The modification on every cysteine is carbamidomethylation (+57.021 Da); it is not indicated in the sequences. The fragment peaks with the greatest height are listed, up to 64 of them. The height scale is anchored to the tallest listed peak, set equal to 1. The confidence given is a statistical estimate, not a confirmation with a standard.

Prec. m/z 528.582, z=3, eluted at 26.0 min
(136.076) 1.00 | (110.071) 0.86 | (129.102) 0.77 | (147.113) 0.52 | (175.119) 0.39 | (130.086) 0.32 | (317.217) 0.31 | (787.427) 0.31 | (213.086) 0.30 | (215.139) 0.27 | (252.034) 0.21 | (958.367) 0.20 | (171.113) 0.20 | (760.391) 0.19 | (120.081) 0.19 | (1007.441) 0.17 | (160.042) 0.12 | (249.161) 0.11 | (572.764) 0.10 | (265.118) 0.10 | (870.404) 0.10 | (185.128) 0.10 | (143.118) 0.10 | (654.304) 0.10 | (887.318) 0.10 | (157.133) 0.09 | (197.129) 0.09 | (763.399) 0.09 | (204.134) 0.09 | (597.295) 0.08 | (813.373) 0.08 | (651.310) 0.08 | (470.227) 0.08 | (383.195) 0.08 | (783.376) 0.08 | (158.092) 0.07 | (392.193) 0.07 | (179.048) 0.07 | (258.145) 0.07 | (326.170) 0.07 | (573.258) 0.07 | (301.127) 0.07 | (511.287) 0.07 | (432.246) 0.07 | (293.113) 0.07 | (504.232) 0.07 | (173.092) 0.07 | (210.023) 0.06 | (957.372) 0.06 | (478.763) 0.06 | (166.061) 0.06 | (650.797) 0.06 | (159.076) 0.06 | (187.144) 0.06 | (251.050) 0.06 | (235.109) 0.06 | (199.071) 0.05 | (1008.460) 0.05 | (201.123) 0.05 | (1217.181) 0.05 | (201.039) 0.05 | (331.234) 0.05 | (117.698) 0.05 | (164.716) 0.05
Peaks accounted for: 147.113 [y1], 392.193 [y4], 783.376 [y7], 870.404 [y8], 1007.441 [y9], 504.232 [y9^2], 572.764 [y10^2], 654.304 [y11^2], 129.102 [y1-18], 130.086 [y1-17], 651.310 [y6-17], 249.161 [a2], 110.071 [Imm-H], 136.076 [Imm-Y]
Possible identities:
* IYYHHSDYIGGMK | 99%
Elemental formula: C73H102N18O20S
Calculated monoisotopic mass: 1582.7238 Da
Explained intensity: 45%
Bond coverage: 7 of 12
Observed mass: 1582.724 Da
Stretches of unproven order: I1-Y2, D7-I9, G10-M12

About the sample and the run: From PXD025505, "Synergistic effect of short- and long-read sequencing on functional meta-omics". The sample: organism: human gut metagenome; material: feces; clinical group: healthy; extract: protein fraction from sequential DNA/RNA/protein extraction, in-gel tryptic digest. Proteolytic enzyme: trypsin. Tandem mass spectra were obtained on Q Exactive HF.